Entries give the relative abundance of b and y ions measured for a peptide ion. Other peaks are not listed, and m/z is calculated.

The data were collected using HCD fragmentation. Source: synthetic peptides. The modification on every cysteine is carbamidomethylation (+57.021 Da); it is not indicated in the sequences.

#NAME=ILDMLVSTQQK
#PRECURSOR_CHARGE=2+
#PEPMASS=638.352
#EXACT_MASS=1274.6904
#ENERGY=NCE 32
|| n || mass/charge || INTENSITY || annotation ||
|| 1 || 147.113 || 7 || y1 ||
|| 2 || 227.175 || 40 || b2 ||
|| 3 || 275.171 || 11 || y2 ||
|| 4 || 342.202 || 71 || b3 ||
|| 5 || 403.230 || 9 || y3 ||
|| 6 || 473.243 || 25 || b4 ||
|| 7 || 504.278 || 20 || y4 ||
|| 8 || 586.327 || 6 || b5 ||
|| 9 || 591.310 || 78 || y5 ||
|| 10 || 685.395 || 3 || b6 ||
|| 11 || 690.378 || 85 || y6 ||
|| 12 || 803.462 || 47 || y7 ||
|| 13 || 934.503 || 24 || y8 ||
|| 14 || 1049.530 || 100 || y9 ||
|| 15 || 1162.614 || 18 || y10 ||

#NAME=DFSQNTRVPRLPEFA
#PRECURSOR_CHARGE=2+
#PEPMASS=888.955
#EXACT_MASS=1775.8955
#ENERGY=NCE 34
|| n || mass/charge || INTENSITY || annotation ||
|| 1 || 237.123 || 12 || y2 ||
|| 2 || 263.103 || 16 || b2 ||
|| 3 || 350.135 || 5 || b3 ||
|| 4 || 463.219 || 17 || y4 ||
|| 5 || 478.193 || 1 || b4 ||
|| 6 || 523.257 || 1 || b9++ ||
|| 7 || 542.817 || 3 || y9++ ||
|| 8 || 576.303 || 5 || y5 ||
|| 9 || 593.341 || 8 || y10++ ||
|| 10 || 601.307 || 29 || b10++ ||
|| 11 || 650.362 || 4 || y11++ ||
|| 12 || 657.849 || 5 || b11++ ||
|| 13 || 693.284 || 2 || b6 ||
|| 14 || 706.376 || 2 || b12++ ||
|| 15 || 714.391 || 3 || y12++ ||
|| 16 || 732.404 || 2 || y6 ||
|| 17 || 757.907 || 5 || y13++ ||
|| 18 || 770.897 || 24 || b13++ ||
|| 19 || 829.457 || 33 || y7 ||
|| 20 || 831.442 || 100 || y14++ ||
|| 21 || 844.431 || 6 || b14++ ||
|| 22 || 849.385 || 9 || b7 ||
|| 23 || 928.525 || 10 || y8 ||
|| 24 || 948.453 || 10 || b8 ||

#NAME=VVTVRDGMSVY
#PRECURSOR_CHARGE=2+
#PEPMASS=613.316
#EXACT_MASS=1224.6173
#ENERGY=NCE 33
|| n || mass/charge || INTENSITY || annotation ||
|| 1 || 182.081 || 69 || y1 ||
|| 2 || 199.144 || 33 || b2 ||
|| 3 || 281.150 || 13 || y2 ||
|| 4 || 300.192 || 6 || b3 ||
|| 5 || 473.245 || 2 || b9++ ||
|| 6 || 555.361 || 6 || b5 ||
|| 7 || 670.388 || 3 || b6 ||
|| 8 || 727.410 || 7 || b7 ||
|| 9 || 827.372 || 12 || y7 ||
|| 10 || 858.450 || 25 || b8 ||
|| 11 || 926.440 || 17 || y8 ||
|| 12 || 945.482 || 94 || b9 ||
|| 13 || 1027.488 || 100 || y9 ||
|| 14 || 1044.551 || 34 || b10 ||
|| 15 || 1126.556 || 11 || y10 ||

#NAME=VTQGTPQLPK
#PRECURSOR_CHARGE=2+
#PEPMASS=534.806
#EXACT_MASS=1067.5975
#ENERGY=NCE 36
|| n || mass/charge || INTENSITY || annotation ||
|| 1 || 147.113 || 15 || y1 ||
|| 2 || 201.123 || 27 || b2 ||
|| 3 || 244.166 || 100 || y2 ||
|| 4 || 291.684 || 20 || y5++ ||
|| 5 || 357.250 || 31 || y3 ||
|| 6 || 485.308 || 6 || y4 ||
|| 7 || 582.361 || 98 || y5 ||
|| 8 || 683.409 || 14 || y6 ||
|| 9 || 740.430 || 80 || y7 ||
|| 10 || 868.489 || 22 || y8 ||
|| 11 || 969.536 || 9 || y9 ||

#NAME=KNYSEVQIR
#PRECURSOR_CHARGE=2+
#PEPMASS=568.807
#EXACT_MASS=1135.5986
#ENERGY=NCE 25
|| n || mass/charge || INTENSITY || annotation ||
|| 1 || 175.119 || 10 || y1 ||
|| 2 || 243.145 || 10 || b2 ||
|| 3 || 288.203 || 3 || y2 ||
|| 4 || 406.208 || 7 || b3 ||
|| 5 || 416.262 || 6 || y3 ||
|| 6 || 515.330 || 12 || y4 ||
|| 7 || 622.283 || 3 || b5 ||
|| 8 || 644.373 || 15 || y5 ||
|| 9 || 721.352 || 3 || b6 ||
|| 10 || 731.405 || 45 || y6 ||
|| 11 || 849.410 || 4 || b7 ||
|| 12 || 894.468 || 55 || y7 ||
|| 13 || 962.494 || 6 || b8 ||
|| 14 || 1008.511 || 100 || y8 ||

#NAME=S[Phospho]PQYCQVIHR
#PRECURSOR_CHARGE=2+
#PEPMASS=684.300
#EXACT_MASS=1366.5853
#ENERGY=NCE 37
|| n || mass/charge || INTENSITY || annotation ||
|| 1 || 175.119 || 67 || y1 ||
|| 2 || 312.178 || 19 || y2 ||
|| 3 || 393.117 || 8 || b3 ||
|| 4 || 406.713 || 2 || y6++ ||
|| 5 || 425.262 || 15 || y3 ||
|| 6 || 524.330 || 12 || y4 ||
|| 7 || 600.801 || 4 || y9++ ||
|| 8 || 652.389 || 14 || y5 ||
|| 9 || 812.420 || 36 || y6 ||
|| 10 || 975.483 || 100 || y7 ||
|| 11 || 1103.542 || 12 || y8 ||

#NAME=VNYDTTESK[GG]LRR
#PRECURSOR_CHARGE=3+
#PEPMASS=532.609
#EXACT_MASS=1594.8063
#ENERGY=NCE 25
|| n || mass/charge || INTENSITY || annotation ||
|| 1 || 214.119 || 16 || b2 ||
|| 2 || 377.182 || 1 || b3 ||
|| 3 || 387.241 || 2 || y5++ ||
|| 4 || 451.762 || 2 || y6++ ||
|| 5 || 502.286 || 5 || y7++ ||
|| 6 || 552.810 || 21 || y8++ ||
|| 7 || 610.323 || 27 || y9++ ||
|| 8 || 691.855 || 100 || y10++ ||
|| 9 || 748.876 || 61 || y11++ ||

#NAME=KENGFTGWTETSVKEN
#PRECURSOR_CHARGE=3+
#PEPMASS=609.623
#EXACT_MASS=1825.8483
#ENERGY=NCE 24
|| n || mass/charge || INTENSITY || annotation ||
|| 1 || 133.061 || 32 || y1 ||
|| 2 || 258.145 || 3 || b2 ||
|| 3 || 262.103 || 4 || y2 ||
|| 4 || 288.653 || 3 || y5++ ||
|| 5 || 339.177 || 17 || y6++ ||
|| 6 || 372.188 || 5 || b3 ||
|| 7 || 390.198 || 39 || y3 ||
|| 8 || 403.698 || 7 || y7++ ||
|| 9 || 429.209 || 3 || b4 ||
|| 10 || 454.222 || 17 || y8++ ||
|| 11 || 460.717 || 23 || b8++ ||
|| 12 || 489.267 || 37 || y4 ||
|| 13 || 511.241 || 21 || b9++ ||
|| 14 || 547.262 || 8 || y9++ ||
|| 15 || 575.772 || 12 || y10++ ||
|| 16 || 576.299 || 74 || y5 ||
|| 17 || 626.296 || 15 || y11++ ||
|| 18 || 677.346 || 100 || y6 ||
|| 19 || 734.347 || 44 || b7 ||
|| 20 || 806.389 || 45 || y7 ||
|| 21 || 847.905 || 17 || b15++ ||
|| 22 || 907.437 || 26 || y8 ||
|| 23 || 920.426 || 46 || b8 ||
|| 24 || 1021.474 || 18 || b9 ||
|| 25 || 1150.516 || 10 || b10 ||

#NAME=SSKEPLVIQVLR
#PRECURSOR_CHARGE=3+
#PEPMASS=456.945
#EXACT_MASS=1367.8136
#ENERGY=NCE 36
|| n || mass/charge || INTENSITY || annotation ||
|| 1 || 175.071 || 2 || b2 ||
|| 2 || 175.119 || 48 || y1 ||
|| 3 || 265.134 || 5 || b5++ ||
|| 4 || 288.203 || 19 || y2 ||
|| 5 || 303.166 || 8 || b3 ||
|| 6 || 387.271 || 50 || y3 ||
|| 7 || 432.209 || 30 || b4 ||
|| 8 || 515.330 || 100 || y4 ||
|| 9 || 529.262 || 19 || b5 ||
|| 10 || 628.414 || 78 || y5 ||
|| 11 || 642.346 || 33 || b6 ||
|| 12 || 727.482 || 20 || y6 ||
|| 13 || 741.414 || 21 || b7 ||

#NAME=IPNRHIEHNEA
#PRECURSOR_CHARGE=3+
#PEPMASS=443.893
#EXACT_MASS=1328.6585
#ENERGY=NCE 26
|| n || mass/charge || INTENSITY || annotation ||
|| 1 || 333.140 || 2 || y3 ||
|| 2 || 470.199 || 4 || y4 ||
|| 3 || 499.270 || 13 || b8++ ||
|| 4 || 556.291 || 15 || b9++ ||
|| 5 || 560.268 || 9 || y9++ ||
|| 6 || 599.242 || 3 || y5 ||
|| 7 || 608.794 || 100 || y10++ ||
|| 8 || 618.347 || 6 || b5 ||
|| 9 || 620.813 || 4 || b10++ ||
|| 10 || 849.385 || 1 || y7 ||
|| 11 || 860.474 || 3 || b7 ||